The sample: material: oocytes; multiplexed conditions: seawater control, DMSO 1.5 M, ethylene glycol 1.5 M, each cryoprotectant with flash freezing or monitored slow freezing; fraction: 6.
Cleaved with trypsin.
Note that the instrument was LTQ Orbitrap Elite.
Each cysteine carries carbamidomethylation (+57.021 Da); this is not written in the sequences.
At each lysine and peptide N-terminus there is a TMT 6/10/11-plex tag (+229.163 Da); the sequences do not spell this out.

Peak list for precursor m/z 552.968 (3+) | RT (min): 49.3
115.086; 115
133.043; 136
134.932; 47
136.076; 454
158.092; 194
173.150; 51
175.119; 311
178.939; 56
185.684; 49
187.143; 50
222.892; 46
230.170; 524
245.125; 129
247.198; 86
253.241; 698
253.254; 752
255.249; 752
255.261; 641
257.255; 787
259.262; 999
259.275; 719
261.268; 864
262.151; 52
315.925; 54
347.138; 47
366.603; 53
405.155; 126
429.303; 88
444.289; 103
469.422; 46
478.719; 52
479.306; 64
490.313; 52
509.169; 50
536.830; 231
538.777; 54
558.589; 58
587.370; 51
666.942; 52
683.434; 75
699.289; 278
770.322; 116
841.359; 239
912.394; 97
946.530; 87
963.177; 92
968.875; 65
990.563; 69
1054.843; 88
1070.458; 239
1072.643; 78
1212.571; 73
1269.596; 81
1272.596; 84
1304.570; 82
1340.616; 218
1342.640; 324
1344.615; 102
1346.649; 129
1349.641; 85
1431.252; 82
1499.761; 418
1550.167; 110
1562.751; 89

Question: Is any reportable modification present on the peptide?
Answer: No modifications to list.

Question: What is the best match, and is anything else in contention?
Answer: {"KGTAAAGGYCSR": "almost certain"}

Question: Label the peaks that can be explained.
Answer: {"133.043": "imm. C(cam)", "136.076": "imm. Y", "158.092": "y(1)-NH3", "175.119": "y(1)", "230.170": "intact tag", "245.125": "y(2)-NH3", "262.151": "y(2)", "405.155": "y(3)-NH3", "444.289": "b(5)²⁺", "536.830": "b(8)²⁺", "699.289": "y(6)", "770.322": "y(7)", "841.359": "y(8)", "912.394": "y(9)", "1070.458": "y(11)", "1072.643": "b(8)"}

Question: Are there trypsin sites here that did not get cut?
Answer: The peptide has 1, after K1.

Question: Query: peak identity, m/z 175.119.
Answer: The peak at m/z 175.119 is the ion y(1), which here means the last residue (R), charge 1+.

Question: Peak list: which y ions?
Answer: y1, y2, y6, y7, y8, y9 and y11.